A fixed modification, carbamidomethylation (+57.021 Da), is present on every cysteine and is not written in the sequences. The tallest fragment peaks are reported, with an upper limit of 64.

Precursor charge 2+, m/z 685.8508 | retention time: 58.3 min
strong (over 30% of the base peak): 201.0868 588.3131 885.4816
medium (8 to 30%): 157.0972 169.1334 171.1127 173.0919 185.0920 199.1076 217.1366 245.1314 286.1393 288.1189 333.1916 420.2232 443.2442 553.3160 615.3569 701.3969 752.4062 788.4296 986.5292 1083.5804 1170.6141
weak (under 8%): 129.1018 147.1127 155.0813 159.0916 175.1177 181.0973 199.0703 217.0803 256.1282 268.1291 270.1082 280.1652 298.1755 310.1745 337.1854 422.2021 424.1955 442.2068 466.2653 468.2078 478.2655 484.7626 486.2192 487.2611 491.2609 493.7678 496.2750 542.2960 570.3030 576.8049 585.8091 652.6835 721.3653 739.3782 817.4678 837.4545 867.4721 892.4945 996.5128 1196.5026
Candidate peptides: {"AQ[Deamidated]SPTPSLPASWK": "99%"}
Mods: deamidation on Q2
Elemental formula: C62H95N15O20
Monoisotopic mass: 1369.6878 Da
Mass error: -0.5 ppm
Matched intensity: 80%
Source protein: Synaptopodin-2 (SYNPO2, Q9UMS6)
Protein positions: 900-912
Species: Homo sapiens
Fragment matches: 885.4816 = y8, 588.3131 = y5, 201.0868 = b2, 443.2442 = y8 2+, 171.1127 = PT-CO internal, 173.0919 = a2, 788.4296 = y7, 199.1076 = PT internal, 1083.5804 = y10, 185.0920 = SP internal, 986.5292 = y9, 420.2232 = y3, 701.3969 = y6, 288.1189 = b3, 157.0972 = SP-CO internal, 333.1916 = y2, 1170.6141 = y11, 286.1393 = SPT internal, 484.7626 = y9-H2O 2+, 268.1291 = SPT-H2O internal, 280.1652 = PSL-H2O internal, 570.3030 = y5-H2O, 147.1127 = y1, 576.8049 = y11-H2O 2+, 867.4721 = y8-H2O, 256.1282 = PAS internal, 181.0973 = PT-H2O internal, 493.7678 = y9 2+, 298.1755 = PSL internal, 159.0916 = Imm-W, 129.1018 = y1-H2O, 270.1082 = b3-H2O, 542.2960 = y10 2+, 217.0803 = Q[Deamidated]S internal, 491.2609 = y4, 468.2078 = b5-H2O, 466.2653 = PSLPA internal, 442.2068 = PASW internal, 199.0703 = Q[Deamidated]S-H2O internal, 486.2192 = b5, 585.8091 = y11 2+, 496.2750 = PTPSL internal

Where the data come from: Origin (species): Homo sapiens. Digestion: trypsin. Ion dissociation was performed by HCD.